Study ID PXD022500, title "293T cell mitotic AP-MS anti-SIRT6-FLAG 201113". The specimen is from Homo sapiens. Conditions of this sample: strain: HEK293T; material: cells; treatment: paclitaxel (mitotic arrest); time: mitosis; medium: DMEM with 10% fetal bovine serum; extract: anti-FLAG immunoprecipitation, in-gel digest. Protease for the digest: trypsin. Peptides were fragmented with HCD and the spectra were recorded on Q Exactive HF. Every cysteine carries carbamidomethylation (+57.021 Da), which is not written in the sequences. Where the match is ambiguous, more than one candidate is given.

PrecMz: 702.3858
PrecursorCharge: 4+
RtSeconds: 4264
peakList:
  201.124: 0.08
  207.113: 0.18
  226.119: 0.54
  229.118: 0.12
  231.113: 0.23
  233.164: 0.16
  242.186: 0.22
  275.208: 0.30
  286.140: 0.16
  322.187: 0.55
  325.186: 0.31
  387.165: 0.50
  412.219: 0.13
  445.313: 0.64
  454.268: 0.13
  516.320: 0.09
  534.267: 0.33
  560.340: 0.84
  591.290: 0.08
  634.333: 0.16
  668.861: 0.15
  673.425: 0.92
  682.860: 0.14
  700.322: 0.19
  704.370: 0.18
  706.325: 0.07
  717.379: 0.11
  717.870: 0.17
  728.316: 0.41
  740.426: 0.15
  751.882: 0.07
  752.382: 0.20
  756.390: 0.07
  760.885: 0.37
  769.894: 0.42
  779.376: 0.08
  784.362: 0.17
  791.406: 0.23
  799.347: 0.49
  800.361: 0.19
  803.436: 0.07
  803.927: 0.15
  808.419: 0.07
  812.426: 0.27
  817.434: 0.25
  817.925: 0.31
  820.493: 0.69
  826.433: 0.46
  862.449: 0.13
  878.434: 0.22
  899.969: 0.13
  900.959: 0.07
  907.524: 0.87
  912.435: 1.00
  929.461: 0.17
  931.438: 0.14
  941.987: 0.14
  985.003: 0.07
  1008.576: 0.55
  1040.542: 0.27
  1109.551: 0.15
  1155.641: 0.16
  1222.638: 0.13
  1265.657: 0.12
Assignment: [Gln->pyro-Glu]-QFQFGHALKPQVSSIFTSFLDGLKK
Reliability: 0.90
Elemental formula: C133H200N32O35; Precursor mass error: +10.2 ppm; Protein: Alkyldihydroxyacetonephosphate synthase, peroxisomal (AGPS, O00116); Position in protein: 425-449; Taxon: Homo sapiens; Precursor neutral mass: 2805.514 Da; Residues whose order the peaks leave open: Q1-Q3, F4-H6, P10-Q11, G22-L23
Assignments: 201.124 = internal SI, 226.119 = internal PQ, 229.118 = internal LD, 231.113 = a2, 242.186 = internal LK, 275.208 = y2, 286.140 = internal LDG, 322.187 = internal HAL, 325.186 = internal PQV, 387.165 = b3, 412.219 = internal PQVS, 445.313 = y4, 454.268 = y8++, 560.340 = y5, 673.425 = y6, 682.860 = b12++, 700.322 = a6, 717.870 = b13-NH3++, 728.316 = b6, 760.885 = b14-H2O++, 769.894 = b14++, 799.347 = b7, 817.434 = b15-H2O++, 817.925 = b15-NH3++, 820.493 = y7, 826.433 = b15++, 899.969 = b16++, 907.524 = y8, 912.435 = b8, 941.987 = b17-NH3++, 985.003 = b18-H2O++, 1008.576 = y9, 1040.542 = b9, 1155.641 = y10, 1265.657 = b11